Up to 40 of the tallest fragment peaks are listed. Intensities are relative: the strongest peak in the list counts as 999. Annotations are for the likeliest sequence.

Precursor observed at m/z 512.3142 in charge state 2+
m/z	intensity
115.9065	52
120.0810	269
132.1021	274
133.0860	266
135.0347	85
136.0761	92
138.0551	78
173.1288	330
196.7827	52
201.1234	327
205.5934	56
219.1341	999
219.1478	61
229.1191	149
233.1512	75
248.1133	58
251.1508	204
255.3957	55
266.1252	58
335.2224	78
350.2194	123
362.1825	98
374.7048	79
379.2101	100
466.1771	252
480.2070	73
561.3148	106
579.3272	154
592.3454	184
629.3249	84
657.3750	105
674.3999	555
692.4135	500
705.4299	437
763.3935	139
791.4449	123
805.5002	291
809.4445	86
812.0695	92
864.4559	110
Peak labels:
- y1, 132.1021
- y2-H2O, 201.1234
- y2, 219.1341
- b2-H2O, 248.1133
- internal-HL, 251.1508
- b2, 266.1252
- b3-NH3, 362.1825
- b3, 379.2101
- b5-H2O, 561.3148
- b5, 579.3272
- b6-H2O, 674.3999
- b6, 692.4135
- b7, 805.5002
Peptide call: QHLLSIISL
Confidence in the match: near certain
Competing matches: none
PTMs: none
Calculated mass: 1022.6124 Da
Precursor error: +1.4 ppm
Explained intensity: 51%
Cleavages seen: 6 of 8
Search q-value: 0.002
Source protein: WD repeat-containing protein 7 (WDR7, Q9Y4E6)
Residues: 889-897
Taxon: Homo sapiens

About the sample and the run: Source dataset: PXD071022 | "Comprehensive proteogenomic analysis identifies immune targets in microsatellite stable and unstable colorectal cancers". Organism(s): Homo sapiens. The sample: material: primary tumor tissue (colon); clinical group: colorectal adenocarcinoma; extract: HLA class I peptides (W6/32 immunoprecipitation). No protease was used to prepare these peptides. The mass spectrometer used for acquisition was Orbitrap Ascend.